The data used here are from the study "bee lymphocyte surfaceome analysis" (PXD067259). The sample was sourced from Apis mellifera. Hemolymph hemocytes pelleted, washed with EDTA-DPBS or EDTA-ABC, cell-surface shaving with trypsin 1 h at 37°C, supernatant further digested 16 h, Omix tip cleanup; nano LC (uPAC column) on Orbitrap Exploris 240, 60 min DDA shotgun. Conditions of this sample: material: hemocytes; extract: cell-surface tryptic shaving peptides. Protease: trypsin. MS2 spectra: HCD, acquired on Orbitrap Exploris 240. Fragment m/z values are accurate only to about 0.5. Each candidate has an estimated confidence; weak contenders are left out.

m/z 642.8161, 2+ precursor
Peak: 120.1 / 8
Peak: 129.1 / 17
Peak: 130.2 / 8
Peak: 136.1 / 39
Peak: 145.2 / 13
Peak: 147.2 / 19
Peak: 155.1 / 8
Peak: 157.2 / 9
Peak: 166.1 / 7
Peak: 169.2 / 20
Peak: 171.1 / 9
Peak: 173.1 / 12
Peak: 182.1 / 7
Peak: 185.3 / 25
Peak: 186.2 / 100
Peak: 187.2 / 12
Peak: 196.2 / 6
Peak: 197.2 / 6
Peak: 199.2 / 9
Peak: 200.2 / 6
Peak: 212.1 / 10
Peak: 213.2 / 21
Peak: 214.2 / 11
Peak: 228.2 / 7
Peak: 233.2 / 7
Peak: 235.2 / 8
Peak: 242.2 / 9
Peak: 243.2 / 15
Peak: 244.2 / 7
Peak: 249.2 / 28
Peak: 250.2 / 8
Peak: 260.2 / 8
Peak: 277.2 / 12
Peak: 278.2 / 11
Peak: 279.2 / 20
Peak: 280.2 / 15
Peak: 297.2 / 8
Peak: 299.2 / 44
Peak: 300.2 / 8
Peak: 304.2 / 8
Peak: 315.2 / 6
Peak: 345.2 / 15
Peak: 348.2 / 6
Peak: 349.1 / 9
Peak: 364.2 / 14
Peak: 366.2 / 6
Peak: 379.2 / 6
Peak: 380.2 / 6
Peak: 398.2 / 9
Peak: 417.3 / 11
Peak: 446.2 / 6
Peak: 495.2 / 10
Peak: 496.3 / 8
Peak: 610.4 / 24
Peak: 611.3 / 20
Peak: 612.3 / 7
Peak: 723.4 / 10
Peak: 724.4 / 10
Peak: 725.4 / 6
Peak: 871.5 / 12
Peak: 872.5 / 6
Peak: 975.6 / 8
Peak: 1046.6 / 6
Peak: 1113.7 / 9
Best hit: ATGGQFIGSSTMK
Confidence in the match: 90%
PTMs: none
Calculated mass: 1283.6180 Da
Precursor error: -0.3 ppm
Explained intensity: 17%
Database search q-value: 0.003
Protein: Proteasome subunit beta (411206, A0A7M7R870)
Measured neutral mass: 1283.618 Da
Residues the ladder does not order: A1-T2, G3-F6, G8-S10, T11-M12
What each peak is: 147.2 (y1), 379.2 (y3), 610.4 (y6), 723.4 (y7), 173.1 (b2), 129.1 (y1-H2O), 260.2 (y2-H2O), 155.1 (b2-H2O), 212.1 (b3-H2O), 398.2 (b5-NH3), 145.2 (a2), 120.1 (immonium F)